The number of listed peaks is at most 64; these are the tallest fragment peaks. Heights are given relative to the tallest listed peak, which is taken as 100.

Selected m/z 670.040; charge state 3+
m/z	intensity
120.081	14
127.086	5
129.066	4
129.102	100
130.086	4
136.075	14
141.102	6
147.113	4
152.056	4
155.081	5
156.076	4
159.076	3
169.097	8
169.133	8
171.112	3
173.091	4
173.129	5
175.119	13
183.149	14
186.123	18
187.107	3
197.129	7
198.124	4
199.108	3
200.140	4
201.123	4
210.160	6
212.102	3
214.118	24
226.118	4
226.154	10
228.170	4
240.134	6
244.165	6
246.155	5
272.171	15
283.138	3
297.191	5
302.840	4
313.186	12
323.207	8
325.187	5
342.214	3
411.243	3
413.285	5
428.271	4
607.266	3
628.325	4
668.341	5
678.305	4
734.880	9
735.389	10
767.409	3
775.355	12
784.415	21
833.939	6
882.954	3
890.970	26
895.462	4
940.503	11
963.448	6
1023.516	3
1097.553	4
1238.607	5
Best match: KVNVVNVSQQQVQERPR - 0.99
Modified residues: none
Elemental formula: C84H146N30O27
Calculated mass: 2007.0974 Da
Matched intensity: 30%
Bond coverage: 9 of 16
From protein: 40S ribosomal protein S17 (Aud_001004, A0A8H3SAC1)
Position in protein: 120-136
Matched peaks: y1 175.119, b2-H2O 210.160, b2 228.170, y2 272.171, VNV internal 313.186, b3-NH3 325.187, b3 342.214, y3-NH3 411.243, y3 428.271, y10++ 628.325, y5-NH3 668.341, y12++ 734.880, y6-NH3 767.409, y13++ 784.415, y14++ 833.939, y15++ 890.970, y7-NH3 895.462, y16++ 940.503, y8-NH3 1023.516, y10-NH3 1238.607

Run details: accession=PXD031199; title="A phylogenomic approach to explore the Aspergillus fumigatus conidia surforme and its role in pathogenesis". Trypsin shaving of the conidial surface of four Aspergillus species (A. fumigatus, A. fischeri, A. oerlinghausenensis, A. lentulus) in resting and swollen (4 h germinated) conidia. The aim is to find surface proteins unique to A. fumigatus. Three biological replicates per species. Sample details: material: conidial surface peptides (trypsin shaving); medium: potato dextrose agar. Enzymatic digestion was performed using trypsin. Acquired on Q Exactive HF.